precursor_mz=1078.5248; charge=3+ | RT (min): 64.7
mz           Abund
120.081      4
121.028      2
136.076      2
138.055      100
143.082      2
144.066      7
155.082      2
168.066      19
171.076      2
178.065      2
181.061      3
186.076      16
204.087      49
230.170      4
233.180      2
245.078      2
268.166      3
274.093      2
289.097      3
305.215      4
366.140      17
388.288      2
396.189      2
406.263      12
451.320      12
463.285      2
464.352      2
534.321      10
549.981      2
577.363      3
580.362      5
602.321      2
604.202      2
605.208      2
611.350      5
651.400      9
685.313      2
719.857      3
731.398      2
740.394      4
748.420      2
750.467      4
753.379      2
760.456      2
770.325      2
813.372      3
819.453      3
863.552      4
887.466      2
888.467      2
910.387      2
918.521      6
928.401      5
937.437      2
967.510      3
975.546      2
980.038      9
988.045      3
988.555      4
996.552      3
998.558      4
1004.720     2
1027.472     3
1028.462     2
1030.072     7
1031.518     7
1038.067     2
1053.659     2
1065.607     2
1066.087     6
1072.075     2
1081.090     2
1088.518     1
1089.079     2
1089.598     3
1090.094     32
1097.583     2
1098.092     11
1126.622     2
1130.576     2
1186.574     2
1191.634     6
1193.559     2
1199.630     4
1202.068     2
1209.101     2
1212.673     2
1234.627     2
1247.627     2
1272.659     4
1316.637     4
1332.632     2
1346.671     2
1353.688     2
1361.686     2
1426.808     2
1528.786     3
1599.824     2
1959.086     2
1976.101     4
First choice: [+304.2071]-NM[+15.9949]TLFSDLVAEK[+304.2071], glycosylated (about 1241 Da of glycan, composition uncertain)
Match confidence: 90%
Other candidates: none close
Observed mass: 3232.553 Da
Fragment assignments:
120.081: Imm-F
138.055: ox HexNAc fragment
144.066: ox HexNAc fragment
168.066: ox HexNAc-2H2O
186.076: ox HexNAc-H2O
204.087: ox HexNAc
305.215: intact tag
366.140: ox HexHexNAc
451.320: y1
580.362: y2
651.400: y3
750.467: y4
863.552: y5
996.552: Y0 2+
1065.607: y7
1098.092: Y1 2+
1199.630: Y2 2+
1212.673: y8
1272.659: Y2+Fuc 2+
1361.686: Y4 2+
1426.808: y10

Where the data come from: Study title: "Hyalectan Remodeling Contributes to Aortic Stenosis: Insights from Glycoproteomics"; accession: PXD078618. Sample species: Homo sapiens. The digestion used trypsin. The mass spectrometer used was Orbitrap Ascend, with HCD as the fragmentation method.